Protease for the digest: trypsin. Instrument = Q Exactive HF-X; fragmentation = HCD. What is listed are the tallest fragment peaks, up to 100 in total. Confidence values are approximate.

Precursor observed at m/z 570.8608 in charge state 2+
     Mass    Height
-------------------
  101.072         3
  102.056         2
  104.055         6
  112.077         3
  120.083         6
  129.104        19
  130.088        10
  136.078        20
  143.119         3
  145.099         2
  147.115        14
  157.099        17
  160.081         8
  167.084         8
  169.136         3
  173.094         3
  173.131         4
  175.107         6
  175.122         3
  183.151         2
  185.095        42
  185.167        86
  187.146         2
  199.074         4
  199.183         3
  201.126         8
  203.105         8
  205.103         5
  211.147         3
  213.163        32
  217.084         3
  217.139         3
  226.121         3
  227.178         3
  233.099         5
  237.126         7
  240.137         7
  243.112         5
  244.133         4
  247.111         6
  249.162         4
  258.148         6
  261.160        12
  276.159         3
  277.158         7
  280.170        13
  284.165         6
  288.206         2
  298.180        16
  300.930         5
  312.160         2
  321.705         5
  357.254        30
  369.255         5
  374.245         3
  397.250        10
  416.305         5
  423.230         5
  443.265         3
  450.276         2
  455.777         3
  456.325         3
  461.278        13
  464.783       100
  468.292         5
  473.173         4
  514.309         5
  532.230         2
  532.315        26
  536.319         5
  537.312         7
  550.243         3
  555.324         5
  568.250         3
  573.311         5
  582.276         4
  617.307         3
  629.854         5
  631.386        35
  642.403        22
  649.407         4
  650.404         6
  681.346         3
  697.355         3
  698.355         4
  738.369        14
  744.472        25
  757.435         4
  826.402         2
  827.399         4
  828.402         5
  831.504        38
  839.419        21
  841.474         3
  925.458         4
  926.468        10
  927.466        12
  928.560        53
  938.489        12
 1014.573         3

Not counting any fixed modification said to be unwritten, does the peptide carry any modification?
None.

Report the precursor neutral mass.
1139.707 Da, the result of (m/z minus 1.00728) times 2.

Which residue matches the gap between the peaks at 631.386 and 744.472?
They sit 113.086 apart, and that matches leucine or isoleucine (L/I) (residue mass 113.084).

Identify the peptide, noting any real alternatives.
1. IVPSIVASINK - 99%

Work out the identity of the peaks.
mz,ion
147.115,y1
261.160,y2
374.245,y3
461.278,y4
532.315,y5
631.386,y6
744.472,y7
831.504,y8
928.560,y9
464.783,y9++
213.163,b2
397.250,b4
129.104,y1-H2O
130.088,y1-NH3
244.133,y2-NH3
443.265,y4-H2O
258.148,y5-NH3++
455.777,y9-H2O++
185.167,a2
369.255,a4
157.099,internal-PS-CO
167.084,internal-PS-H2O
173.131,internal-SI-CO
185.095,internal-PS
201.126,internal-SI
280.170,internal-PSI-H2O
284.165,internal-VPS
298.180,internal-PSI
468.292,internal-PSIVA
555.324,internal-PSIVAS

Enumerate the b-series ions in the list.
b2 and b4.